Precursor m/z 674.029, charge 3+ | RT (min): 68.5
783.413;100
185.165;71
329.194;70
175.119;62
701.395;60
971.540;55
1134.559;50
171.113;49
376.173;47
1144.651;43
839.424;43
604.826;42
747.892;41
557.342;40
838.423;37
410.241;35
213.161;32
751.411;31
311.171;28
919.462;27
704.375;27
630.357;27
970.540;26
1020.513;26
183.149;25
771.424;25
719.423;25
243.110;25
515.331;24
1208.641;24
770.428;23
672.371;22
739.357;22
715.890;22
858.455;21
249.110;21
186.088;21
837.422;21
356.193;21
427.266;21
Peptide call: LGANVASAQGPTGLGKYLM[Oxidation]R (confidence 90%)
Molecular formula: C87H146N26O27S
Share of listed intensity explained: 35%
Taxon: Chlamydomonas reinhardtii
Marked peaks: y1 +R at 175.119, y6 at 783.413, y11 at 1208.641, y11++ at 604.826, y13++ +AQ at 704.375, y14++ +S at 747.892, b2 +LG at 171.113, b4 +AN at 356.193, y6-CH4SO at 719.423, y11-CH4SO at 1144.651, y13-CH4SO++ at 672.371, y14-CH4SO++ at 715.890, int(GAN) at 243.110

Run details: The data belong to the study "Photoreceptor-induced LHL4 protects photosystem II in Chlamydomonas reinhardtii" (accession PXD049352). The sample analysed here came from Chlamydomonas reinhardtii. Proteins were cut into peptides with trypsin. Spectrometer: Orbitrap Exploris 480.